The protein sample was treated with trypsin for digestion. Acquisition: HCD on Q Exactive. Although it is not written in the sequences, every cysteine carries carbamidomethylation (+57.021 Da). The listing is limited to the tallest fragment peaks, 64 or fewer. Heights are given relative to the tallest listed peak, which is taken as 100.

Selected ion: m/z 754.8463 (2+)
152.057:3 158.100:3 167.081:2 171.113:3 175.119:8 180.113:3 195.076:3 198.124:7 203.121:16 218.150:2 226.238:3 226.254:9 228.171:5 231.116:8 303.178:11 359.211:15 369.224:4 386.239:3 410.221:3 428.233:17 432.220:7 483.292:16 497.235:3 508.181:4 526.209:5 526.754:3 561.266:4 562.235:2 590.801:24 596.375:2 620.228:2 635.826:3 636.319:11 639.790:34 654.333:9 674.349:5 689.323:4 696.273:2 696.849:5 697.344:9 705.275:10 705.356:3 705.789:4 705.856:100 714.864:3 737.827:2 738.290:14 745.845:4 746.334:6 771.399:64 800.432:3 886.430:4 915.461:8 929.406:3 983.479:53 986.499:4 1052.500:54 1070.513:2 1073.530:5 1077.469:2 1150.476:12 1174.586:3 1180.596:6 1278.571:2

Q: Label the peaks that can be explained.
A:
175.119 → y1 +R
303.178 → y2 +Q
432.220 → y3 +E
561.266 → y4 +E
674.349 → y5 +L
771.399 → y6 +P
886.430 → y7 +D
983.479 → y8 +P
1150.476 → y9 +S[Phospho]
1278.571 → y10 +K
639.790 → y10^2
689.323 → y11^2 +V
231.116 → b2 +MV
359.211 → b3 +K
526.209 → b4 +S[Phospho]
738.290 → b6 +PD
1077.469 → b9 +PLE
1052.500 → y9-H3PO4
526.754 → y9-H3PO4^2
1180.596 → y10-H3PO4
590.801 → y10-H3PO4^2
428.233 → b4-H3PO4
203.121 → a2
705.856 → prec-H3PO4^2
745.845 → prec-H2O^2
746.334 → prec-NH3^2
228.171 → int(VK)
508.181 → int(KS[Phospho]PD)

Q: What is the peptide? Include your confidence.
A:
#1 MVKS[Phospho]PDPLEEQR (secure, 99%)

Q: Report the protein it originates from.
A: cyclin-dependent kinase (AT9943_LOCUS4874, A0A7G2E4R9), residues 725 to 736; number of other genes with the same peptide: 3.

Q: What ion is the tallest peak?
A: The signal at m/z 705.856 is annotated prec-H3PO4^2: the whole peptide after loss of phosphoric acid.